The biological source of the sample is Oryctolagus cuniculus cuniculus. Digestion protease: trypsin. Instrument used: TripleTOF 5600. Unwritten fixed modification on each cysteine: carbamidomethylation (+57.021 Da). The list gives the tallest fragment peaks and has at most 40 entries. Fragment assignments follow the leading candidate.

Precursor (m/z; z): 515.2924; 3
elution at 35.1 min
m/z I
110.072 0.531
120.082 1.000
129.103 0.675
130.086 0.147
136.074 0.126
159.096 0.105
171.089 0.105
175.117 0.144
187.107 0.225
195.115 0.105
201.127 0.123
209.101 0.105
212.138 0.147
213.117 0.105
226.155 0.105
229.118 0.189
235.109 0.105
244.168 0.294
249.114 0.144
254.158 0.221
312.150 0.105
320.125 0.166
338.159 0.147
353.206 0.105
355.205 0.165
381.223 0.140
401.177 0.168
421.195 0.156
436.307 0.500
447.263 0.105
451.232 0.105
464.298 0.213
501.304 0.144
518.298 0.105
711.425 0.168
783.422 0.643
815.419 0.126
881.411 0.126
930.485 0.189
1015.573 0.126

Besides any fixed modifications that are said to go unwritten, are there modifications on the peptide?
No reportable modification.

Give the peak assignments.
244.168 [y2+ +PK], 187.107 [y3++ +E], 501.304 [y4+ +K], 254.158 [b2+ +RP], 464.298 [b4+ +PI], 783.422 [b7+ +FGD], 930.485 [b8+ +F], 129.103 [y1-H2O+], 130.086 [y1-NH3+], 226.155 [y2-H2O+], 447.263 [b4-NH3+], 320.125 [internal-FGD], 518.298 [internal-FLKE], 120.082 [imm F]

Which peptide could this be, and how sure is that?
RPPIFGDFLKEPK
ID confidence: 0.99